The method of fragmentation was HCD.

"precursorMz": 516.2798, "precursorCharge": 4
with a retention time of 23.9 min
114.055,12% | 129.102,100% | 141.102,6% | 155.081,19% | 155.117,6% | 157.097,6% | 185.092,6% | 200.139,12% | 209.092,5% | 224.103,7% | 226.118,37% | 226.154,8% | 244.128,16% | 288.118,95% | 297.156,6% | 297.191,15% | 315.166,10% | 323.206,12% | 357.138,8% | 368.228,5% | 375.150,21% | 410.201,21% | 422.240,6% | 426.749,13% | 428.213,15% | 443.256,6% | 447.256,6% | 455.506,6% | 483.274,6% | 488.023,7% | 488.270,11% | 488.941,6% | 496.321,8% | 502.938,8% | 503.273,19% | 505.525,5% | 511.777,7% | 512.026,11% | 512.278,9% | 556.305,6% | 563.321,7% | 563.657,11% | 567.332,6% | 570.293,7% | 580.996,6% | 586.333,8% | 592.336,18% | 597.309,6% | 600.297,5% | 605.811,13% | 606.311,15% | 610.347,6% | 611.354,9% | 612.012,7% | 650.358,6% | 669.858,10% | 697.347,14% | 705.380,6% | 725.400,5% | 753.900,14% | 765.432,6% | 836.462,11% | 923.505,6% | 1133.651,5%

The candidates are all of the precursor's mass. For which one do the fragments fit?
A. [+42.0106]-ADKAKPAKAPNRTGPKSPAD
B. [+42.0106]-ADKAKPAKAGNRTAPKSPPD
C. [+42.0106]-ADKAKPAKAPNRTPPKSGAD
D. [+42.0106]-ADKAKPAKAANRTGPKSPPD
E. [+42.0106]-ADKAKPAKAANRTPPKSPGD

[+42.0106]-ADKAKPAKAANRTPPKSPGD, choice E. Matched fragment ions of the b and y series: 12 for A, 13 for B, 12 for C, 15 for D and 20 for E.

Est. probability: 99%
What each peak is:
b1	114.06
internal PG	155.08
internal SP-CO	157.10
internal SP	185.09
internal KA	200.14
internal KP	226.15
internal DK	244.13
y3	288.12
internal AKP	297.19
internal DKA	315.17
internal PPK	323.21
y4-H2O	357.14
internal AKPA	368.23
y4	375.15
b4-H2O	410.20
b12(3+)	422.24
b8(2+)	426.75
b4	428.21
b14(3+)	488.27
y15(3+)	502.94
parent-H2O(4+)	511.78
parent-NH3(4+)	512.03
parent-NH3(4+) 13C	512.28
b5	556.31
b16(3+)	563.32
b16(3+) 13C	563.66
y11(2+)	570.29
b17(3+)	592.34
y6	600.30
y12(2+)	605.81
y12(2+) 13C	606.31
y18(3+)	612.01
y19(3+)	650.36
y13(2+)	669.86
y7	697.35
y14(2+)	705.38
y15(2+)	753.90